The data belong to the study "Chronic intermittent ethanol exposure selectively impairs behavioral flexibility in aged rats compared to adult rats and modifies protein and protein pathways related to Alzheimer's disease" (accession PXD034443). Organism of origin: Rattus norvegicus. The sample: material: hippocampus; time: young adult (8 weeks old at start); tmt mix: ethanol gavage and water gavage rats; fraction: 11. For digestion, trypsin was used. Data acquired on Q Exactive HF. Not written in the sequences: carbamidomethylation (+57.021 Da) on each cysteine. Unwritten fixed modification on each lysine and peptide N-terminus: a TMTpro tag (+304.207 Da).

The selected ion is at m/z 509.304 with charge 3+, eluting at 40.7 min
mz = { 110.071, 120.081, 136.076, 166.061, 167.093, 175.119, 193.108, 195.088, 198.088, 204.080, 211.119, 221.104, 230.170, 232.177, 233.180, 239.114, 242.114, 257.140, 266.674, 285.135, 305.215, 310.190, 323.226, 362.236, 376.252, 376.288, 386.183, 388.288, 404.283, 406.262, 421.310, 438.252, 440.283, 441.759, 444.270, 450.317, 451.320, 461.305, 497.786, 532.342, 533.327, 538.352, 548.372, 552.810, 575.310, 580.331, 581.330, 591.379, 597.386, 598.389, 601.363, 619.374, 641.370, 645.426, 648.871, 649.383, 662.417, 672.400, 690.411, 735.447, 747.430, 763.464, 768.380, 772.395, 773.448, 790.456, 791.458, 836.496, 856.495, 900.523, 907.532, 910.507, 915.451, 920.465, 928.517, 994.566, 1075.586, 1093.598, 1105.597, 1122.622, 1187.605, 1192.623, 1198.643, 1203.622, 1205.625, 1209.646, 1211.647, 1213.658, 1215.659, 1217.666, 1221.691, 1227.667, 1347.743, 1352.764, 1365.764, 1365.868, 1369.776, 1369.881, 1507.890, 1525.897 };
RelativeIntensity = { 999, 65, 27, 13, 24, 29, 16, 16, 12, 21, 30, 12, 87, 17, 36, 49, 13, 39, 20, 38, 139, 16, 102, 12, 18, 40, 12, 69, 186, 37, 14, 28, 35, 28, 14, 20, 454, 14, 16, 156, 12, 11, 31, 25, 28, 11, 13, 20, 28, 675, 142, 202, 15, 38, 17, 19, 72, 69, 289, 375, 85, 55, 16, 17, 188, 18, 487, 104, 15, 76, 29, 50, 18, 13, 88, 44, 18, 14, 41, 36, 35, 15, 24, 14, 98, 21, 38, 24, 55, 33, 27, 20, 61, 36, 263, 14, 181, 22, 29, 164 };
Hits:
#1 VQSATHFK, almost certain
Formula: C57[13C]14H114N14[15N]4O18; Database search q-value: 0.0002; Observed mass: 1524.890 Da; Stretches of unproven order: none
Peak labels: 110.071 (imm(H)), 598.389 (y2), 791.458 (b5), 451.320 (y1), 735.447 (y3), 690.411 (b4), 619.374 (b3), 773.448 (b5-H2O), 404.283 (b1), 1525.897 (parent), 532.342 (b2), 601.363 (b3-H2O), 305.215 (intact tag), 836.496 (y4), 928.517 (b6), 900.523 (a6), 662.417 (a4), 672.400 (b4-H2O), 120.081 (imm(F)), 763.464 (a5), 910.507 (b6-H2O), 239.114 (int. TH), 994.566 (y6), 1105.597 (y7-NH3), 376.288 (a1), 257.140 (int. HF-CO), 285.135 (int. HF), 1122.622 (y7), 211.119 (int. TH-CO), 907.532 (y5), 552.810 (y7-H2O(2+)), 591.379 (a3), 1075.586 (b7), 497.786 (y6(2+)), 221.104 (int. TH-H2O), 386.183 (int. THF)